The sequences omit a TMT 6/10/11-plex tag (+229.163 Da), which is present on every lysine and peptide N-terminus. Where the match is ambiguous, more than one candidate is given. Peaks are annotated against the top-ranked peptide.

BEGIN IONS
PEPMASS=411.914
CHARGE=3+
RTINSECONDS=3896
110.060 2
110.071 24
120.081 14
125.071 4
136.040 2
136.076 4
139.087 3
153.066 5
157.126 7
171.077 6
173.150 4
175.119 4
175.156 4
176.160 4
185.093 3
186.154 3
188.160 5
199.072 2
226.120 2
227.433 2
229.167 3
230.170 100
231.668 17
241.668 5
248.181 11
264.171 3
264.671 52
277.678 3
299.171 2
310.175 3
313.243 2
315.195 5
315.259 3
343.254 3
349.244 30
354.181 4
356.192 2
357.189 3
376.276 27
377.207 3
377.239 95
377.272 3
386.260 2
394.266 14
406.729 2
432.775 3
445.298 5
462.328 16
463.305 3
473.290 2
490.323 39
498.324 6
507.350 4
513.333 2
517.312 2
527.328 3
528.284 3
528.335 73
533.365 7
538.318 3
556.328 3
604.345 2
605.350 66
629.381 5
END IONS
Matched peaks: 230.17 -> tag ion; 376.28 -> y1; 473.29 -> y2-NH3; 490.32 -> y2; 528.34 -> b3; 605.35 -> y3; 629.38 -> b4
Sequence: QVATDNK
Conf.: 75%
Neutral mass: 1232.720 Da

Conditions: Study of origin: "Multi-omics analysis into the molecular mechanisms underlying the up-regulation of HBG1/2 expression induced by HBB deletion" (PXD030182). The sample was prepared from Homo sapiens. Experimental condition: strain: HUDEP2; material: cells; mixed conditions: wild type and HBB knockout. Cleavage enzyme: trypsin. These are HCD spectra acquired on LTQ Orbitrap.